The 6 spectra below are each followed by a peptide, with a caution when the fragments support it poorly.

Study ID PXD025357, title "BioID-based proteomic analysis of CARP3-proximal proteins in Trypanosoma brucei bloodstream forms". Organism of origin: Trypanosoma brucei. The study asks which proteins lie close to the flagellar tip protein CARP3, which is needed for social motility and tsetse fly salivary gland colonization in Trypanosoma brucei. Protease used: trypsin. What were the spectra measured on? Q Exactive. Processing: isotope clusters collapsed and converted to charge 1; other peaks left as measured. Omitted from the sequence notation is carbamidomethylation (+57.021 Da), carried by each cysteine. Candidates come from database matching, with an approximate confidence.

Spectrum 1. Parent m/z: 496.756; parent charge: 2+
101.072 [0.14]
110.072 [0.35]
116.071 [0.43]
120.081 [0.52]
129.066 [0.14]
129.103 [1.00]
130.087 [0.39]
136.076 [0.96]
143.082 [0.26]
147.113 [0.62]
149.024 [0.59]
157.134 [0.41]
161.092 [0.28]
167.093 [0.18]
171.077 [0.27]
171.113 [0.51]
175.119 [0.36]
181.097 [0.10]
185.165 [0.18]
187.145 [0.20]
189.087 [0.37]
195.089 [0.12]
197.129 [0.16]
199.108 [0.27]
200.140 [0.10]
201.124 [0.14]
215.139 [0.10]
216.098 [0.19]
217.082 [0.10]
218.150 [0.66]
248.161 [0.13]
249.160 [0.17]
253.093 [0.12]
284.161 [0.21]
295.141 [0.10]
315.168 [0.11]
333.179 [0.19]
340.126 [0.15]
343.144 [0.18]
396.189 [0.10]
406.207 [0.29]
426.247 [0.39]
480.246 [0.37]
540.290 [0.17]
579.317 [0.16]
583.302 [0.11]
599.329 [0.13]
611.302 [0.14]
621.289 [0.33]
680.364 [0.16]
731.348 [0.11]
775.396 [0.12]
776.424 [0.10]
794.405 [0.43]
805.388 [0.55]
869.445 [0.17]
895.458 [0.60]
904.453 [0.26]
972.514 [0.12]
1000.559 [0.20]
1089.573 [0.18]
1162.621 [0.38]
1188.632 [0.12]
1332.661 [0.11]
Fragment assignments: -
Sequence: no peptide assigned

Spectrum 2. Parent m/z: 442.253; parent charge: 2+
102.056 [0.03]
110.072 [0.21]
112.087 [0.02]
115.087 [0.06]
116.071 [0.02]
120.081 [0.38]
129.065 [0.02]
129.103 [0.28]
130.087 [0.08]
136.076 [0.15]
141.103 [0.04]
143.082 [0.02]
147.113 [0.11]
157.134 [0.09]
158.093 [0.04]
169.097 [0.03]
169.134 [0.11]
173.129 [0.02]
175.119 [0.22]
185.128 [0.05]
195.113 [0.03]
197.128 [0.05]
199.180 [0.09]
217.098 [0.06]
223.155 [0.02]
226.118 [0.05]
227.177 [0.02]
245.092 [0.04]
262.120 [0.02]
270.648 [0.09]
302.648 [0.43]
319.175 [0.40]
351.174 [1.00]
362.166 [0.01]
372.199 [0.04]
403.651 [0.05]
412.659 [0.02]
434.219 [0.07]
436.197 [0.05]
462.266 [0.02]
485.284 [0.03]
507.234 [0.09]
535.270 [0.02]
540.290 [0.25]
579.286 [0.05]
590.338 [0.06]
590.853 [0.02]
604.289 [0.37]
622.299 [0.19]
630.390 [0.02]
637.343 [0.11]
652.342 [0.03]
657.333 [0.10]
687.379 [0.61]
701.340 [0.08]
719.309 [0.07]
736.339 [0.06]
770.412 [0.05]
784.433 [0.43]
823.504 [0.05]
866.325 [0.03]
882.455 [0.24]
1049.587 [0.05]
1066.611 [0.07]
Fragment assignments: 175.119 -> y1+, 462.266 -> y4+, 687.379 -> y6+, 784.433 -> y7+, 197.128 -> b2+, 158.093 -> y1-NH3+, 169.134 -> a2+, 112.087 -> imm. R-NH3
Sequence: VPPQVSTR [40%]; anything else [60%]

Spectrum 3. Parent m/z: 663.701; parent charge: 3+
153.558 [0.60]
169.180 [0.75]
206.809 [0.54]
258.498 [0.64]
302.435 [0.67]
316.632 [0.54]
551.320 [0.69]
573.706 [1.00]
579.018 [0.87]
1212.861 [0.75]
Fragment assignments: -
Sequence: not identified

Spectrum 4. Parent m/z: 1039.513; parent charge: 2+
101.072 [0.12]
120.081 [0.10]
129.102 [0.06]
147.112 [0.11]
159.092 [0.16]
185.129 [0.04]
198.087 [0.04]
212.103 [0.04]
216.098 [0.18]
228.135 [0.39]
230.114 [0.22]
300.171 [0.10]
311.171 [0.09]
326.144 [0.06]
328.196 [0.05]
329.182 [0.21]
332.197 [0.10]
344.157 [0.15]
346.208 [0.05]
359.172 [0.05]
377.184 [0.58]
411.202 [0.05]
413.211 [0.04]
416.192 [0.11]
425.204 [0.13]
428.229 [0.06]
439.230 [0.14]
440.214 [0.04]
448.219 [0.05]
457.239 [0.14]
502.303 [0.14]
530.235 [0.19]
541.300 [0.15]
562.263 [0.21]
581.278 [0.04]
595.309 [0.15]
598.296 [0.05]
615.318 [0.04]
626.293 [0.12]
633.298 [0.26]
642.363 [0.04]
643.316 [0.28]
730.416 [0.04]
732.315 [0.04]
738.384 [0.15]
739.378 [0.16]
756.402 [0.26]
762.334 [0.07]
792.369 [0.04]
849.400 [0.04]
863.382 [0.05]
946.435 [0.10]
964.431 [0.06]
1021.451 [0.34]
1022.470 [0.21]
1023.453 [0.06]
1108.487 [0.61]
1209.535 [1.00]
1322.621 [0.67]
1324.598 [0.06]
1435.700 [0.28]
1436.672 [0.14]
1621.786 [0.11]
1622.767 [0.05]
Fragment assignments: -
Sequence: unassigned

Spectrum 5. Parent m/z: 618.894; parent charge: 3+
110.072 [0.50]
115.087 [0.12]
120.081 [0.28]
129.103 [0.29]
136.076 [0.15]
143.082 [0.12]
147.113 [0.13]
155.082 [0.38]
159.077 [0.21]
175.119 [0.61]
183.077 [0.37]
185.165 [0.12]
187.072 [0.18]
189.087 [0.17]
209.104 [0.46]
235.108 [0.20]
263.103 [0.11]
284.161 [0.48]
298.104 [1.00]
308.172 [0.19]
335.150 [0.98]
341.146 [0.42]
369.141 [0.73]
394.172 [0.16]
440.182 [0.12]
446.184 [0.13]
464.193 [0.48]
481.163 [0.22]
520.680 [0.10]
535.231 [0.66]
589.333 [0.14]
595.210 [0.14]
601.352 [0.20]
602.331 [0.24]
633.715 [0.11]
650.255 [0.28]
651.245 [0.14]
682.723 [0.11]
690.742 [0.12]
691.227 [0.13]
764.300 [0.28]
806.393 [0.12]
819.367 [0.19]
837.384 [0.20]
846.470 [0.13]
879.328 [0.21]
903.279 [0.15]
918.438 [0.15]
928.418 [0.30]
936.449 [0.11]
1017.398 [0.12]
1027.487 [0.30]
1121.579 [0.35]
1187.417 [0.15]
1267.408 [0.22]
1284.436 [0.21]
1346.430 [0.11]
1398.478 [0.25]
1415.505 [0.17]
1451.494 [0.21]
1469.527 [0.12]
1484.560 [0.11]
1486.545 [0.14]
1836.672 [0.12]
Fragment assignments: -
Sequence: no confident match

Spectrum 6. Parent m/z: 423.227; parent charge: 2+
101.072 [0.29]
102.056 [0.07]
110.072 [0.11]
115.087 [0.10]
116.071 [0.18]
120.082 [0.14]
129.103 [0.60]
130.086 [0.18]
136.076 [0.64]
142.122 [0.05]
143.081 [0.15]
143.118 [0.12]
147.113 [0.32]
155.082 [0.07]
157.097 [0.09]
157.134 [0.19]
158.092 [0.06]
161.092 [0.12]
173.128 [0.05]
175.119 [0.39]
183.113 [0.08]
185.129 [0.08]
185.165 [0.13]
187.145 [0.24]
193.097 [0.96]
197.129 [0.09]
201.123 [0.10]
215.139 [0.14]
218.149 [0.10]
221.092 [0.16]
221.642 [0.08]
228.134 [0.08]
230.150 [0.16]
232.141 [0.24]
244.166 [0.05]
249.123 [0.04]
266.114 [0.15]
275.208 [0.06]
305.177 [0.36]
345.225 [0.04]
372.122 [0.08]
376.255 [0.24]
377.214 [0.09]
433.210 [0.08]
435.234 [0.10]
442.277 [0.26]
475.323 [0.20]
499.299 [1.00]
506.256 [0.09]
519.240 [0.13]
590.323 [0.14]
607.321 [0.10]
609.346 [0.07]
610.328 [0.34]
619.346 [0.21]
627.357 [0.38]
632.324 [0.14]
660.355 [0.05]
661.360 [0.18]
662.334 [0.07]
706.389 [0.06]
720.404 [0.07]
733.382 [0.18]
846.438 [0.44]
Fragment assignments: -
Sequence: no confident match